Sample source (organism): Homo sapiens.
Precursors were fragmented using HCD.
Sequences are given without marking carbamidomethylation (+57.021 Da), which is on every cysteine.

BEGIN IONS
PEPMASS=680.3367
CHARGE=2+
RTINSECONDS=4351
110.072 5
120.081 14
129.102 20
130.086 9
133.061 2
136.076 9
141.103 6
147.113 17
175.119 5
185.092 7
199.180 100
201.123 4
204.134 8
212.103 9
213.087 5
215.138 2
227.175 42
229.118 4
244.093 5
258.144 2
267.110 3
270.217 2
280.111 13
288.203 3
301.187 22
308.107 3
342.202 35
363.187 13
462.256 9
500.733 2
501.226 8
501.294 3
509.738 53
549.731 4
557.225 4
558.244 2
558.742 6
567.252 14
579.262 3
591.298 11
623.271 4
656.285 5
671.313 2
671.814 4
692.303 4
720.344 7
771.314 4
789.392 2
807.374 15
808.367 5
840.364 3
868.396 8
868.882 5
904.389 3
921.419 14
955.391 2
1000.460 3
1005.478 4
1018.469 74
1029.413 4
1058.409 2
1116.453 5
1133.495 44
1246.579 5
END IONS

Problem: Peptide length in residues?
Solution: 12 residues in total.

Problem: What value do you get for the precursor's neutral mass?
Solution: Take the m/z, subtract 1.00728, multiply what remains by 2, and you get 1358.659 Da.

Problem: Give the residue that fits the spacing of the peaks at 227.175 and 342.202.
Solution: Observed 115.027, residue mass 115.027, matched to aspartate (D).

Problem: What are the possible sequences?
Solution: LLDPNSEEVSEK
Confidence in the match: confident

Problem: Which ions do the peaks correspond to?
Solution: 129.10 y(1)-H2O, 130.09 y(1)-NH3, 147.11 y(1), 185.09 internal DP-CO, 199.18 a(2), 201.12 internal LD-CO, 212.10 internal PN, 213.09 internal DP, 227.18 b(2), 229.12 internal LD, 258.14 y(2)-H2O, 342.20 b(3), 363.19 y(3), 462.26 y(4), 500.73 y(9)-H2O 2+, 501.23 y(9)-NH3 2+, 509.74 y(9) 2+, 558.24 y(10)-H2O 2+, 558.74 y(10)-NH3 2+, 567.25 y(10) 2+, 591.30 y(5), 656.29 internal PNSEEV, 720.34 y(6), 807.37 y(7), 904.39 y(8)-NH3, 921.42 y(8), 1000.46 y(9)-H2O, 1018.47 y(9), 1133.50 y(10), 1246.58 y(11)

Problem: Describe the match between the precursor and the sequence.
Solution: The error is +1.7 ppm relative to the theoretical m/z of 680.3355.

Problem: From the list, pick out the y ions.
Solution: y1, y3, y4, y5, y6, y7, y8, y9, y10 and y11.